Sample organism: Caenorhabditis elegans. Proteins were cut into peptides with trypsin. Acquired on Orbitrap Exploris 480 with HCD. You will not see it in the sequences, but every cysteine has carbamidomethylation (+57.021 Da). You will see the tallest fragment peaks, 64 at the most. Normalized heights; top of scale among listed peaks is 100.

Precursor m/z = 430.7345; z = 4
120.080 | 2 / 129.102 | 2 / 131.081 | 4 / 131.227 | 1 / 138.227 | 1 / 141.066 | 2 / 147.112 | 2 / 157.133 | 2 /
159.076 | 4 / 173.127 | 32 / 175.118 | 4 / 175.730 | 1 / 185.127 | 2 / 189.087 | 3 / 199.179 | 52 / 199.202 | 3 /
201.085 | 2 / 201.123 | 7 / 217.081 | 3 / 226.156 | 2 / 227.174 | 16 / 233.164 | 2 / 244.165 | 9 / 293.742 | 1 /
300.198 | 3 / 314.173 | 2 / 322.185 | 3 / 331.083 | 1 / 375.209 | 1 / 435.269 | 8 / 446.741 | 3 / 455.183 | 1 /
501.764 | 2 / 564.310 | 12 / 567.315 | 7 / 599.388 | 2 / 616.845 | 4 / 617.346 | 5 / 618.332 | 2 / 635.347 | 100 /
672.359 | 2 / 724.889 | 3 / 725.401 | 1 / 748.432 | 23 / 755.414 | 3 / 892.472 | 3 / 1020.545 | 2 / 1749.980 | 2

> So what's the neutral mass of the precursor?
1718.909 Da [(m/z − 1.00728) × 4].

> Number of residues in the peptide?
15 amino acid residues.

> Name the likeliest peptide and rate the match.
SLASEVLQHVQFHPK
Conf.: confident

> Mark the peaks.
{"120.080": "immonium F", "129.102": "y1-H2O", "147.112": "y1", "173.127": "a2", "201.123": "b2", "244.165": "y2", "446.741": "y7^2+", "567.315": "y9^2+", "616.845": "y10^2+", "617.346": "y10^2+ 13C", "672.359": "y11-H2O^2+", "724.889": "y12^2+", "755.414": "y6", "892.472": "y7", "1020.545": "y8"}